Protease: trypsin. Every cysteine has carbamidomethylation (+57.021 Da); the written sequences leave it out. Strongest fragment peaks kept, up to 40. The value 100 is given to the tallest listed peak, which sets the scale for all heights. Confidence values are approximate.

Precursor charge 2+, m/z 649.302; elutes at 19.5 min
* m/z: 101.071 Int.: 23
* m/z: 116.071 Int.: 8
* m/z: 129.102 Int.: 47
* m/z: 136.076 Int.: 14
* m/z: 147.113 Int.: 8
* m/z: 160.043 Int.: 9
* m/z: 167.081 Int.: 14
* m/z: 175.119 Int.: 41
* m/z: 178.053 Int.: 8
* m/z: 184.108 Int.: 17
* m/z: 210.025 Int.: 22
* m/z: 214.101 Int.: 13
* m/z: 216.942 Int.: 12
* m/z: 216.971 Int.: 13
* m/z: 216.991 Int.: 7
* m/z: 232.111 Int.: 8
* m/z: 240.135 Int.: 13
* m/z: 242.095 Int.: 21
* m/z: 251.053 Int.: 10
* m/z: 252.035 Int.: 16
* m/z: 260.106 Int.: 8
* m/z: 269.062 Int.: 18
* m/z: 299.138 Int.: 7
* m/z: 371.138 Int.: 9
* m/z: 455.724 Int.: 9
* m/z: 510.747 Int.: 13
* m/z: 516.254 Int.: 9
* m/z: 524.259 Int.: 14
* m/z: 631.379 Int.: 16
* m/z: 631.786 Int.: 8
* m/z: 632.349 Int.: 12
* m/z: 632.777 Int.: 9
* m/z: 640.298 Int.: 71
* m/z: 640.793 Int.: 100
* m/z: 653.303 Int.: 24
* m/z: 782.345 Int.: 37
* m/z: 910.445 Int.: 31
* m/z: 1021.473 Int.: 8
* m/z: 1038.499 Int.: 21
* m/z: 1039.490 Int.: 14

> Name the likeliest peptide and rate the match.
1. QMQKEEYWR (99%)

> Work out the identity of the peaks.
640.793: parent-NH3++
640.298: parent-H2O++
175.119: y1
782.345: y5
910.445: y6
653.303: y4
101.071: a1
1038.499: y7
242.095: b2-H2O
136.076: Imm-Y
524.259: y3
510.747: y7-H2O++
371.138: b3-NH3
455.724: y6++
516.254: b4
260.106: b2
232.111: a2
1021.473: y7-NH3

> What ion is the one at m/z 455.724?
m/z 455.724 is assigned as y6++, that is, the last 6 residues (KEEYWR), charge 2+.

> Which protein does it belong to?
Zinc finger RNA-binding protein (ZFR, Q96KR1), residues 639 to 647.